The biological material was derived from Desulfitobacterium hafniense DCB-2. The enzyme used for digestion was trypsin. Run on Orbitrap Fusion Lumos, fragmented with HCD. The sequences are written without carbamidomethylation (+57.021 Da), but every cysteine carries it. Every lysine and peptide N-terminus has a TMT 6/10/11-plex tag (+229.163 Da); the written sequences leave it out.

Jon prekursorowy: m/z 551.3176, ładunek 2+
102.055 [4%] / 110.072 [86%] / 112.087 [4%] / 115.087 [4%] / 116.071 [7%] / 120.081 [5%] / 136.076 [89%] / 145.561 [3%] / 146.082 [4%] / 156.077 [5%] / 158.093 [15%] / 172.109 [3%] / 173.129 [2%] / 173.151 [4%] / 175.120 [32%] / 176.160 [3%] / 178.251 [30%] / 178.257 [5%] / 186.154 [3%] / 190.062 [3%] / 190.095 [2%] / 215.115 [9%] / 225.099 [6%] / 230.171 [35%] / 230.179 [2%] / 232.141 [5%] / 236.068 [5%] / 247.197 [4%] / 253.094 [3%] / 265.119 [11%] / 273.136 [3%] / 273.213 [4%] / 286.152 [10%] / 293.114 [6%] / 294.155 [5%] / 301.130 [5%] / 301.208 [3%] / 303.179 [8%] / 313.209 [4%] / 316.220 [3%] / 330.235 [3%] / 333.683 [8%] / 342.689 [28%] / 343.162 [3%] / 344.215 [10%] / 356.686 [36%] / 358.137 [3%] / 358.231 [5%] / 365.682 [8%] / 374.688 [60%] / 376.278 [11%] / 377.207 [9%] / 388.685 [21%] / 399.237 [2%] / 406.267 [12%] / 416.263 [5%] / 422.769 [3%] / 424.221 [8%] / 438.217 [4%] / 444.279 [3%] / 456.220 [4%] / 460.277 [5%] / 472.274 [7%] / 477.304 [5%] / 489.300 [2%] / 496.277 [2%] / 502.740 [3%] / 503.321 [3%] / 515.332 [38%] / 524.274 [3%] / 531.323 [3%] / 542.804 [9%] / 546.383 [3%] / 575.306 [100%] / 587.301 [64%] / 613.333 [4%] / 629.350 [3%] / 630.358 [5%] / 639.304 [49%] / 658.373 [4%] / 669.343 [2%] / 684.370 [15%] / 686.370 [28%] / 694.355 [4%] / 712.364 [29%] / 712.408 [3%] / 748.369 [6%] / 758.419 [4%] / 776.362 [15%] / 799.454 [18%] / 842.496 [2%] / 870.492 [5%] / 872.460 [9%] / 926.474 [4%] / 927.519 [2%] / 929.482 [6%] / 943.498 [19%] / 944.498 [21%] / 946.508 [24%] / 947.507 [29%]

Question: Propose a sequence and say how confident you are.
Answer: NQDVLAGR - 99%

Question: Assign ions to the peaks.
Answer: 112.087 is R-NH3 immonium, 158.093 is y1-NH3, 175.120 is y1, 215.115 is y2-NH3, 230.171 is whole tag, 232.141 is y2, 286.152 is y3-NH3, 303.179 is y3, 316.220 is a1, 343.162 is int QDV, 344.215 is b1, 399.237 is y4-NH3, 416.263 is y4, 444.279 is a2, 472.274 is b2, 515.332 is y5, 542.804 is precursor-NH3++, 587.301 is b3, 613.333 is y6-NH3, 630.358 is y6, 658.373 is a4, 669.343 is b4-NH3, 686.370 is b4, 758.419 is y7, 799.454 is b5, 842.496 is a6, 870.492 is b6, 927.519 is b7